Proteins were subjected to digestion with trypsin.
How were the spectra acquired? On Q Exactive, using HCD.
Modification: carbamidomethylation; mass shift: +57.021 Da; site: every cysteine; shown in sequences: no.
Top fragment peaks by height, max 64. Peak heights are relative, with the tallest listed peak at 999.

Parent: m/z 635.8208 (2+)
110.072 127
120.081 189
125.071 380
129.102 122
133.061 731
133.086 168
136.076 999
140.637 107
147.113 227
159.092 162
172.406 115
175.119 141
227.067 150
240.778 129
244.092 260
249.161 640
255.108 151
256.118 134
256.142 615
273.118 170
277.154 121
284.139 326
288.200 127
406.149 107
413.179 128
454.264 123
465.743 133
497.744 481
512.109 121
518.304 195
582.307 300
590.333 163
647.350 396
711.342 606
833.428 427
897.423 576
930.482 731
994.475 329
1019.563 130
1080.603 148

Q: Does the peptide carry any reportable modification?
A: Yes (oxidation on M7).

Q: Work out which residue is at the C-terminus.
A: R, that is, arginine.

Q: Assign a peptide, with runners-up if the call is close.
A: LYPWEFM[Oxidation]LR [99%]

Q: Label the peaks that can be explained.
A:
136.076	immonium Y
930.482	y7-CH4SO
249.161	a2
256.142	int(PW-CO)
711.342	y5
897.423	y6
497.744	y7^2
833.428	y6-CH4SO
647.350	y5-CH4SO
994.475	y7
284.139	int(PW)
582.307	y4
518.304	y4-CH4SO
120.081	immonium F
159.092	immonium W
175.119	y1
465.743	y7-CH4SO^2
413.179	int(PWE)
288.200	y2
277.154	b2

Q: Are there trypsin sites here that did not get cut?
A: Count: 0.

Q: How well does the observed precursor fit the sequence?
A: Calculated m/z 635.8181 implies an error of +4.3 ppm.

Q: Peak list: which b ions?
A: b2.